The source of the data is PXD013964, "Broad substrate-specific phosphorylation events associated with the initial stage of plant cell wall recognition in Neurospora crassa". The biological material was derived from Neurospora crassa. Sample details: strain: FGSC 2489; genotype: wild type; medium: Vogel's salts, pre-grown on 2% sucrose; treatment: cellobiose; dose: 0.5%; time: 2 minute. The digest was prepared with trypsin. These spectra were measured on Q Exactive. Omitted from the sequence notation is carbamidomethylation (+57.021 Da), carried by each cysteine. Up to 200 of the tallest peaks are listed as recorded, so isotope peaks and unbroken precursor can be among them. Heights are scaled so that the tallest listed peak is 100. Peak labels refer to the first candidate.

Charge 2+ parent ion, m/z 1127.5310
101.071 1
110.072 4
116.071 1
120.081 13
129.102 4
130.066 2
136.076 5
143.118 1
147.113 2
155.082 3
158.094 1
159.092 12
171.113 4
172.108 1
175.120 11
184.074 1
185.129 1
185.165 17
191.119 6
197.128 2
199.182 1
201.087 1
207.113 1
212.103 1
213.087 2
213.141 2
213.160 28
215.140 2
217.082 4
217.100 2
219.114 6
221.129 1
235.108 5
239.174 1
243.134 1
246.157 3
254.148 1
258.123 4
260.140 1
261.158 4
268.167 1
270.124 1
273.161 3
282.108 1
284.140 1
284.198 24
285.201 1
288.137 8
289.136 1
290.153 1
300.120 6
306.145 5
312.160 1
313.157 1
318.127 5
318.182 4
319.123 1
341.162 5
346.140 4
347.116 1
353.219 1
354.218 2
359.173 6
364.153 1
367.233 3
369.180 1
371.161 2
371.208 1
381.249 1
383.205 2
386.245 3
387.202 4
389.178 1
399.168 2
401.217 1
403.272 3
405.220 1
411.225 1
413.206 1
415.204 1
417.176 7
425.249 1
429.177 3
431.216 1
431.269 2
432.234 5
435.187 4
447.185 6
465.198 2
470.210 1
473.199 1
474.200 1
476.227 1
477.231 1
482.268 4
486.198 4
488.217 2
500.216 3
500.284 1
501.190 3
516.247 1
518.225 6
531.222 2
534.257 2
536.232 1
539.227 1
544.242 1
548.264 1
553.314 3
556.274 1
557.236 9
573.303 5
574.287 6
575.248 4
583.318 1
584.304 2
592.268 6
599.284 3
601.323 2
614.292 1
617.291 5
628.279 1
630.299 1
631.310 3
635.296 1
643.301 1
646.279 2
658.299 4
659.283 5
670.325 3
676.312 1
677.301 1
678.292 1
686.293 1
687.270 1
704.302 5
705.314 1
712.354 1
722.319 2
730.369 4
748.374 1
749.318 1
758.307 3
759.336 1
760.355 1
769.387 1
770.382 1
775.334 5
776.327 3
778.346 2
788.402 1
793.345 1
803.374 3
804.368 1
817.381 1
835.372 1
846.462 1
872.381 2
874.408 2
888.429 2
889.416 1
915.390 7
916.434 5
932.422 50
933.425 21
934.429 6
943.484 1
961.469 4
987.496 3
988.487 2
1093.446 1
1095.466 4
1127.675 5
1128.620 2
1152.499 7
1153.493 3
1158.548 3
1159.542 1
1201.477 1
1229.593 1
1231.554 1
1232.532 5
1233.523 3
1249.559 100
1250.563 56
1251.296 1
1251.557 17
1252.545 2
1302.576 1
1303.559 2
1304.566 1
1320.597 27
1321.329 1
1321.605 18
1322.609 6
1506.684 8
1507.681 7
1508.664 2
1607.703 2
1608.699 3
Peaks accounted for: 175.120 (y1 +R), 246.157 (y2 +A), 432.234 (y3 +W), 592.268 (y4 +C), 778.346 (y5 +W), 835.372 (y6 +G), 932.422 (y7 +P), 1152.499 (y9 +GY), 1249.559 (y10 +P), 1320.597 (y11 +A), 1506.684 (y12 +W), 213.160 (b2 +IV), 284.198 (b3 +A), 431.269 (b4 +F), 158.094 (y1-NH3), 415.204 (y3-NH3), 575.248 (y4-NH3), 915.390 (y7-NH3), 1232.532 (y10-NH3), 1303.559 (y11-NH3), 500.284 (b5-H2O), 730.369 (b7-H2O), 987.496 (b9-H2O), 185.165 (a2), 403.272 (a4), 143.118 (int(VA-CO)), 155.082 (int(PG)), 171.113 (int(VA)), 191.119 (int(AF-CO)), 207.113 (int(FS-CO)), 217.082 (int(SE)), 219.114 (int(AF)), 235.108 (int(FS)), 258.123 (int(WA)), 260.140 (int(TW-CO)), 270.124 (int(TW-H2O)), 288.137 (int(TW)), 306.145 (int(AFS)), 318.182 (int(VAF)), 319.123 (int(WC-CO)), 341.162 (int(PGW)), 346.140 (int(FSE-H2O)), 347.116 (int(WC)), 359.173 (int(TWA)), 364.153 (int(FSE)), 399.168 (int(ETW-H2O)), 417.176 (int(ETW)), 435.187 (int(AFSE)), 465.198 (int(FSET)), 488.217 (int(ETWA)), 501.190 (int(PGWC)), 658.299 (int(PGYPGW)), 687.270 (int(PGWCW)), 758.307 (int(PGWCWA)), 120.081 (immonium F), 136.076 (immonium Y), 159.092 (immonium W), 285.201 (b3 iso1), 933.425 (y7 iso1), 934.429 (y7 iso2), 1153.493 (y9 iso1), 1250.563 (y10 iso1), 1251.557 (y10 iso2), 1304.566 (y11-NH3 iso1), 1321.605 (y11 iso1), 1322.609 (y11 iso2), 1507.681 (y12 iso1)
Suggested sequence: IVAFSETWAPGYPGWCWAR
How sure: 99%
Runners-up: none
Modifications: only the fixed ones
Chemical formula: C108H144N26O26S
Theoretical neutral mass: 2253.0466 Da
Matched intensity: 69%
Backbone bonds with an ion: 14 of 18
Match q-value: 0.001
Precursor neutral mass: 2253.047 Da
Stretches of unproven order: I1-V2, S5-T7, G11-Y12